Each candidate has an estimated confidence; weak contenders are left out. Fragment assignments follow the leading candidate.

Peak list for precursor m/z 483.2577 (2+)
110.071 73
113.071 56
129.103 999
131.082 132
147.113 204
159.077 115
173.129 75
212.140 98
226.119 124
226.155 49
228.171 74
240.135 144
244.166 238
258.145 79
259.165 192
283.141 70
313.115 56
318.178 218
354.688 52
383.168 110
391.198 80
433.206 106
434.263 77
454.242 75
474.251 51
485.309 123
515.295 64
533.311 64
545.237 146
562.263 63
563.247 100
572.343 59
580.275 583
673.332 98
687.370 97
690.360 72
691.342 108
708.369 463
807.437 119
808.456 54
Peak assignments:
y1+ 147.113
y3+ 318.178
y4+ 433.206
y5+ 580.275
y6+ 708.369
y6++ 354.688
y7+ 807.437
b2+ 159.077
b3+ 258.145
b5+ 533.311
y1-H2O+ 129.103
y5-H2O+ 562.263
y5-NH3+ 563.247
y6-H2O+ 690.360
y6-NH3+ 691.342
b3-H2O+ 240.135
b5-H2O+ 515.295
a2+ 131.082
p-H2O++ 474.251
int VK 228.171
int KFD 391.198
ID: GTVKFDGNK
Reliability: 99%
Could also be: -
Modified residues: none; Chemical formula: C42H68N12O14; Intensity explained: 68%; Protein: NTF2-related export protein 2 (NXT2, Q9NPJ8); Position in protein: 98-106; Organism: Homo sapiens

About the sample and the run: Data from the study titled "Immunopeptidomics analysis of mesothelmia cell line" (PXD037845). Species sampled: Homo sapiens. The experiment did not involve protease digestion of the sample. The instrument used was Orbitrap Fusion.